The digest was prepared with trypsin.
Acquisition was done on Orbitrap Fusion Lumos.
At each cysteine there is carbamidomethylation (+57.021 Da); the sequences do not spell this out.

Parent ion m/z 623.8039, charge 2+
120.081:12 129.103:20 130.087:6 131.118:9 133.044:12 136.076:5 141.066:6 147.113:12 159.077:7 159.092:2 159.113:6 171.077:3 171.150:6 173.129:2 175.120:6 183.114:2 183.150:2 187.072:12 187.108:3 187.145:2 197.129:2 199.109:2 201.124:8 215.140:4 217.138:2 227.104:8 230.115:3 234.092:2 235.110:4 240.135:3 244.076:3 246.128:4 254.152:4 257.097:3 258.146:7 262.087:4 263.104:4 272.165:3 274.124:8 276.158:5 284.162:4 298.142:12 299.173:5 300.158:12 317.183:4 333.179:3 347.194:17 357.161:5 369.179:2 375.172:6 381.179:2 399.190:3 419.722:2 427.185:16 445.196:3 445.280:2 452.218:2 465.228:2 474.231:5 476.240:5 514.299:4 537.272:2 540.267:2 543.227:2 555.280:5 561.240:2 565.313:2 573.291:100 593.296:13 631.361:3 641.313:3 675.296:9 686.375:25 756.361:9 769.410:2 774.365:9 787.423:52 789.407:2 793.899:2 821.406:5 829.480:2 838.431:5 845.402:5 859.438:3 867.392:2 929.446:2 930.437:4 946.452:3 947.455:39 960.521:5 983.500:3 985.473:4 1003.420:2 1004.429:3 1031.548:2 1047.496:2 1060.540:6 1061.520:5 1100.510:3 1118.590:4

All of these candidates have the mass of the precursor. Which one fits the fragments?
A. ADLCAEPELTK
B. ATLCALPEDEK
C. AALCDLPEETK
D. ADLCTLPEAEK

D, peptide ADLCTLPEAEK.

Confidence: very high
Explained peaks: 129.103 y1-H2O; 130.087 y1-NH3; 133.044 imm C(cam); 147.113 y1; 159.077 a2; 187.072 b2; 187.145 TL-CO internal; 197.129 TL-H2O internal; 199.109 PE-CO internal; 215.140 TL internal; 227.104 PE internal; 234.092 CT-CO internal; 244.076 CT-H2O internal; 246.128 LC-CO internal; 258.146 y2-H2O; 262.087 CT internal; 272.165 a3; 274.124 LC internal; 276.158 y2; 298.142 PEA internal; 300.158 b3; 347.194 y3; 357.161 LCT-H2O internal; 375.172 LCT internal; 427.185 PEAE internal; 465.228 y8-H2O 2+; 474.231 y8 2+; 476.240 y4; 543.227 b5-H2O; 555.280 y5-H2O; 561.240 b5; 573.291 y5; 686.375 y6; 769.410 y7-H2O; 787.423 y7; 929.446 y8-H2O; 930.437 y8-NH3; 947.455 y8; 1060.540 y9